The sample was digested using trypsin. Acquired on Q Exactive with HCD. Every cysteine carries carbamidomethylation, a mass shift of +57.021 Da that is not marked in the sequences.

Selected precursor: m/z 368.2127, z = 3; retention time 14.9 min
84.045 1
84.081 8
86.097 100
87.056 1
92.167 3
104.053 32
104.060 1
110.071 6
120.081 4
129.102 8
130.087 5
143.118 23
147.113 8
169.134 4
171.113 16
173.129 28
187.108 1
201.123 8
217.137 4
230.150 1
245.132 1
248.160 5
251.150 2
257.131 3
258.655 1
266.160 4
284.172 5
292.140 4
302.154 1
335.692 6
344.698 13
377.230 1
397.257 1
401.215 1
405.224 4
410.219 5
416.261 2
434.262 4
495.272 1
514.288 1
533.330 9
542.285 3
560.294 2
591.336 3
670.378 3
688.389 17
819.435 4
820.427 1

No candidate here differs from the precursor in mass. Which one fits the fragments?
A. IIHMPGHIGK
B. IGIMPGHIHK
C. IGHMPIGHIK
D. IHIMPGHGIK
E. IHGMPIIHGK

B (IGIMPGHIHK).

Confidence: 99%
Peaks accounted for: 86.10 is Imm-L/I; 104.05 is Imm-M; 143.12 is a2+; 688.39 is y6+; 171.11 is b2+; 344.70 is y6++; 129.10 is y1-H2O+; 84.08 is Imm-K-NH3; 147.11 is y1+; 110.07 is Imm-H; 410.22 is y7++; 284.17 is y2+; 130.09 is y1-NH3+; 405.22 is int PGHI; 217.14 is int IM-CO; 266.16 is y2-H2O+; 292.14 is int PGH; 819.44 is y7+; 542.29 is int PGHIH; 591.34 is y5+; 251.15 is int HI; 397.26 is y3+; 302.15 is int GIM; 495.27 is y9++; 245.13 is int IM